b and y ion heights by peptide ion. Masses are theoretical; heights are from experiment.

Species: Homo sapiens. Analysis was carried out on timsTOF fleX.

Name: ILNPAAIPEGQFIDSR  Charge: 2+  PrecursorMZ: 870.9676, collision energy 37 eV
peak_mz 341.218 I 8 label b3
peak_mz 509.308 I 26 label b5
peak_mz 580.345 I 68 label b6
peak_mz 637.330 I 24 label y5
peak_mz 693.429 I 46 label b7
peak_mz 822.410 I 34 label y7
peak_mz 919.525 I 53 label b9
peak_mz 1048.506 I 100 label y9
peak_mz 1104.605 I 7 label b11
peak_mz 1161.590 I 22 label y10
peak_mz 1232.627 I 11 label y11
peak_mz 1303.664 I 26 label y12
peak_mz 1400.717 I 32 label y13

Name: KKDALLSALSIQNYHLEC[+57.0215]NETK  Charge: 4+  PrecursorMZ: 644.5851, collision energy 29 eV
peak_mz 414.253 I 44 label b8++
peak_mz 470.795 I 100 label b9++
peak_mz 514.311 I 54 label b10++
peak_mz 556.345 I 63 label b5
peak_mz 651.277 I 31 label y5
peak_mz 654.288 I 38 label y10++
peak_mz 669.429 I 77 label b6
peak_mz 718.317 I 25 label y11++
peak_mz 756.461 I 7 label b7
peak_mz 774.859 I 76 label y12++
peak_mz 818.375 I 79 label y13++
peak_mz 827.499 I 19 label b8
peak_mz 874.917 I 44 label y14++
peak_mz 910.436 I 31 label y15++
peak_mz 940.583 I 24 label b9
peak_mz 953.952 I 59 label y16++
peak_mz 1010.494 I 19 label y17++
peak_mz 1030.462 I 35 label y8
peak_mz 1193.526 I 39 label y9
peak_mz 1435.627 I 28 label y11

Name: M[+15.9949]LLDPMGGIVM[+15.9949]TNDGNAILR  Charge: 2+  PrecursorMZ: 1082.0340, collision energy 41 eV
peak_mz 374.211 I 81 label b3
peak_mz 472.324 I 36 label y4
peak_mz 489.238 I 81 label b4
peak_mz 586.291 I 33 label b5
peak_mz 643.389 I 19 label y6
peak_mz 717.331 I 14 label b6
peak_mz 758.416 I 14 label y7
peak_mz 774.352 I 70 label b7
peak_mz 831.374 I 62 label b8
peak_mz 872.458 I 100 label y8
peak_mz 944.458 I 75 label b9
peak_mz 973.506 I 32 label y9
peak_mz 1043.526 I 79 label b10
peak_mz 1120.542 I 68 label y10
peak_mz 1219.610 I 29 label y11
peak_mz 1446.737 I 46 label y14